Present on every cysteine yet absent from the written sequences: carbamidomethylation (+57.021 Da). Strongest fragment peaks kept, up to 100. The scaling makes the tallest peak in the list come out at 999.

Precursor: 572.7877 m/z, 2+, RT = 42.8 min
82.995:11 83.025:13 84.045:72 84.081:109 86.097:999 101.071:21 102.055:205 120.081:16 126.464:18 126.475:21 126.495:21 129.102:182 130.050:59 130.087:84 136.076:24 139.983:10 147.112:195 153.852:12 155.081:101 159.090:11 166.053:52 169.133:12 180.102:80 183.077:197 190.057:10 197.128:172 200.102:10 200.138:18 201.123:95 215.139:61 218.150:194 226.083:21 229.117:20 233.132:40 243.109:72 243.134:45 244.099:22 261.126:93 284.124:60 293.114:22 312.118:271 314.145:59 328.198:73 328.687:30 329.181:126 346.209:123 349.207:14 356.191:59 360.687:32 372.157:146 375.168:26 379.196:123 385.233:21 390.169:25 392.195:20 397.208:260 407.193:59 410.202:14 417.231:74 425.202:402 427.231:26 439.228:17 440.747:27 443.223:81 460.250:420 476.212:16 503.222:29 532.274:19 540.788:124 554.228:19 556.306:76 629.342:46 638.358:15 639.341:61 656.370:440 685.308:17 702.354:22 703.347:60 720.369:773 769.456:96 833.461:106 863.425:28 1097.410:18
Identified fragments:
ion	m/z
y1 +K	147.112
y2 +A	218.150
y3 +Q	346.209
y4 +N	460.250
y6 +M(+15.99)L	720.369
y6++	360.687
y7 +I	833.461
y7++	417.231
b2 +(-17.03)-QA	183.077
b3 +E	312.118
b4 +I	425.202
y1-H2O	129.102
y1-NH3	130.087
y2-H2O	200.138
y2-NH3	201.123
y3-H2O	328.198
y3-NH3	329.181
y4-NH3	443.223
y5-NH3	556.306
y6-CH4SO	656.370
y6-NH3	703.347
y6-CH4SO++	328.687
y7-CH4SO	769.456
y7-CH4SO++	385.233
b4-H2O	407.193
b5-H2O	554.228
b8-CH4SO	863.425
a1	84.045
a2	155.081
a3	284.124
a4	397.208
precursor-CH4SO++	540.788
internal-QA	200.102
internal-EI-CO	215.139
internal-IM(+15.99)-CO	233.132
internal-NQ	243.109
internal-EI	243.134
internal-IM(+15.99)	261.126
internal-NQA	314.145
internal-LNQ	356.191
internal-EIM(+15.99)-H2O	372.157
internal-M(+15.99)LN	375.168
internal-EIM(+15.99)	390.169
internal-LNQA	427.231
K-NH3 immonium	84.081
L/I immonium	86.097
Q immonium	101.071
E immonium	102.055
Top candidate: (-17.03)-QAEIM(+15.99)LNQAK [near certain]
Molecular formula: C48H81N13O17S
Calculated monoisotopic mass: 1143.5594 Da
Bonds covered: 7 of 9
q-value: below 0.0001
From protein: Importin N-terminal domain-containing protein (SMACR_02551, A0A8S8ZGY0)
Residues: 31-40
Species: Sordaria macrospora
Observed mass: 1143.561 Da
Stretches of unproven order: Q1-A2, M5-L6

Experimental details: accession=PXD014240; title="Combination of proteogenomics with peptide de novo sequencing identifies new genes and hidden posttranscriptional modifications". Sample origin: Sordaria macrospora. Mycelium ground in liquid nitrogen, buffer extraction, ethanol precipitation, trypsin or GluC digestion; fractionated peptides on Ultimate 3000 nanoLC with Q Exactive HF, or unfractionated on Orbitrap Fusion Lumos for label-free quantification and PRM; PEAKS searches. Protein cleavage by trypsin.